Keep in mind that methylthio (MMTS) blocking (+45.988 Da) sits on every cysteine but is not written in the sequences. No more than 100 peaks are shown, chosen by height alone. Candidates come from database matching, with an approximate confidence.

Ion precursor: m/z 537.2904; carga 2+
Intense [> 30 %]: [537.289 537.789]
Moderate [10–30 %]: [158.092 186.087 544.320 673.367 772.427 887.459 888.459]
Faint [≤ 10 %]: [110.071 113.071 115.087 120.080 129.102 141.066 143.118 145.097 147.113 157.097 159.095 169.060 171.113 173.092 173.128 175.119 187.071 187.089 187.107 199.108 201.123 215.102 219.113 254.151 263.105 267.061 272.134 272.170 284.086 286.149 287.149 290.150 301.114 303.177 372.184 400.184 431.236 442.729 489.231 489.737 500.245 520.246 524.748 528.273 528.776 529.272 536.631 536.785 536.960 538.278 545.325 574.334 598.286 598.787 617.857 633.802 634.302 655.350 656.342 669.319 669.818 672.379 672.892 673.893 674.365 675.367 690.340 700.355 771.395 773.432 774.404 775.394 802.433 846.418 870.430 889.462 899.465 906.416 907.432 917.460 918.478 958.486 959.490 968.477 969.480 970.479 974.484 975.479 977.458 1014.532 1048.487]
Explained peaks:
* 175.12 = y(1) +R
* 303.18 = y(2) +Q
* 574.33 = y(5) +SLA
* 802.43 = y(7) +ID
* 917.46 = y(8) +D
* 272.13 = b(2) +RD
* 500.25 = b(4) +ID
* 700.36 = b(6) +SL
* 771.40 = b(7) +A
* 899.47 = b(8) +Q
* 158.09 = y(1)-NH3
* 286.15 = y(2)-NH3
* 528.27 = prec-H2O++
* 528.78 = prec-NH3++
* 537.29 = prec++
* 159.10 = y(1)-NH3 isotope
* 537.79 = prec++ isotope
Sequences that fit:
- RDIDSLAQR (99%)
Formula: C43H76N16O16
Calculated monoisotopic mass: 1072.5625 Da
Precursor mass error: +3.5 ppm
Bond coverage: 6 of 8
Protein: Protein ERGIC-53 (Lman1, Q62902)
Residues: 455-463
Precursor neutral mass: 1072.566 Da
Likely co-fragmented peptide: NADVELQQR, 2+, precursor 536.77. Ions: b(2) 186.09, b(3) 301.11, b(4) 400.18, y(3) 431.24, y(4) 544.32, y(6) 772.43, y(7) 887.46, y(8) 958.49

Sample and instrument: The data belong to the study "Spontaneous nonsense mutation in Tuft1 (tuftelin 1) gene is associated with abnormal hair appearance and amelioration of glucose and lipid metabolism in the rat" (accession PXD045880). This one is from Rattus norvegicus. Experimental condition: strain: BXH6 recombinant inbred; material: liver; genotype: Tuft1 nonsense mutant. The protease used was trypsin. Instrument = Orbitrap Exploris 480; fragmentation = HCD.